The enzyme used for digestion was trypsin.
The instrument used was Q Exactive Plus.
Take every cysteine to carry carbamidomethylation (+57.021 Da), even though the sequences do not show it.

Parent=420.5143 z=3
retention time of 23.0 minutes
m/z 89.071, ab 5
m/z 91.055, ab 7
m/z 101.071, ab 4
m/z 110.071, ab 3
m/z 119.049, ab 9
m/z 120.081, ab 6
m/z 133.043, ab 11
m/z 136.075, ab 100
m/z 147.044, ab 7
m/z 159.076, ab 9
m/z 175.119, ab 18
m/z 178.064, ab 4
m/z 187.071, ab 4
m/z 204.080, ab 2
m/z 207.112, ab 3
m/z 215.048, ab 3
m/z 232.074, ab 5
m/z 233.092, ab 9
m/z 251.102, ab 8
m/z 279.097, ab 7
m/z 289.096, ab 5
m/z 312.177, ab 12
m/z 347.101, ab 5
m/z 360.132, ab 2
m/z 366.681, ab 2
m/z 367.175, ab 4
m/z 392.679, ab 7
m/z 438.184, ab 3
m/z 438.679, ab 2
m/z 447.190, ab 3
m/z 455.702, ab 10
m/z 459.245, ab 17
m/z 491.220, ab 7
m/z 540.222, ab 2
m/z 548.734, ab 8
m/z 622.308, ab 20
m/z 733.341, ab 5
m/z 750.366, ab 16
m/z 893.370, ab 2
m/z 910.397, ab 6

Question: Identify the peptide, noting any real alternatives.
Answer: YDACQYFHR
Match confidence: firm

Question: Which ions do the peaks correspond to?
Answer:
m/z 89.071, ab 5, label ?
m/z 91.055, ab 7, label ?
m/z 101.071, ab 4, label imm(Q)
m/z 110.071, ab 3, label imm(H)
m/z 119.049, ab 9, label ?
m/z 120.081, ab 6, label imm(F)
m/z 133.043, ab 11, label imm(C(cam))
m/z 136.075, ab 100, label imm(Y)
m/z 147.044, ab 7, label ?
m/z 159.076, ab 9, label internal DA-CO
m/z 175.119, ab 18, label y(1)
m/z 178.064, ab 4, label ?
m/z 187.071, ab 4, label internal DA
m/z 204.080, ab 2, label internal AC-CO
m/z 207.112, ab 3, label ?
m/z 215.048, ab 3, label ?
m/z 232.074, ab 5, label internal AC
m/z 233.092, ab 9, label ?
m/z 251.102, ab 8, label a(2)
m/z 279.097, ab 7, label b(2)
m/z 289.096, ab 5, label internal CQ
m/z 312.177, ab 12, label y(2)
m/z 347.101, ab 5, label internal DAC
m/z 360.132, ab 2, label internal ACQ
m/z 366.681, ab 2, label ?
m/z 367.175, ab 4, label y(5)-NH3 2+
m/z 392.679, ab 7, label ?
m/z 438.184, ab 3, label ?
m/z 438.679, ab 2, label ?
m/z 447.190, ab 3, label y(6)-NH3 2+
m/z 455.702, ab 10, label y(6) 2+
m/z 459.245, ab 17, label y(3)
m/z 491.220, ab 7, label y(7) 2+
m/z 540.222, ab 2, label y(8)-NH3 2+
m/z 548.734, ab 8, label y(8) 2+
m/z 622.308, ab 20, label y(4)
m/z 733.341, ab 5, label y(5)-NH3
m/z 750.366, ab 16, label y(5)
m/z 893.370, ab 2, label y(6)-NH3
m/z 910.397, ab 6, label y(6)

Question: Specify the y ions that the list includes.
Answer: y1, y2, y3, y4, y5, y6, y7 and y8.

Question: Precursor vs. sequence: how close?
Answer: Calculated m/z 420.5136 implies an error of +1.7 ppm.